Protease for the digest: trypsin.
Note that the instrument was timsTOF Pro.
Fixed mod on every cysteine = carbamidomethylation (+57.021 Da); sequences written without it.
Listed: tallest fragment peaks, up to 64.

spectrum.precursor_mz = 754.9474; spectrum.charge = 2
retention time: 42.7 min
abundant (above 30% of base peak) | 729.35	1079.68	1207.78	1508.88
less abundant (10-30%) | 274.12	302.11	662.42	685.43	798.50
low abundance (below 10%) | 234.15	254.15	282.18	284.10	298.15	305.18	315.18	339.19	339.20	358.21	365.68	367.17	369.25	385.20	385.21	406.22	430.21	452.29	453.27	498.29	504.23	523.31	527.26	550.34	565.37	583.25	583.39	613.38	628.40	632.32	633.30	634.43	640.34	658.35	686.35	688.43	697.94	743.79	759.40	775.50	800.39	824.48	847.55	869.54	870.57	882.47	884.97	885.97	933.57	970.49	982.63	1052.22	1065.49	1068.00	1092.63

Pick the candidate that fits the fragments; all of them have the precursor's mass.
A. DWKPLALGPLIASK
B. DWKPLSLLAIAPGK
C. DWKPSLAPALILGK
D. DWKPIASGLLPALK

Candidate A.

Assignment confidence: secure, 99%
What each peak is:
- y2, 234.15
- y3, 305.18
- y6, 628.40
- y7, 685.43
- y8, 798.50
- y9, 869.54
- y10, 982.63
- y11, 1079.68
- y12, 1207.78
- b2, 302.11
- b3, 430.21
- b4, 527.26
- b5, 640.34
- b7, 824.48
- y13-H2O(2+), 688.43
- b2-H2O, 284.10
- a2, 274.12
- prec, 1508.88
- internal WK, 315.18
- internal PLALG, 452.29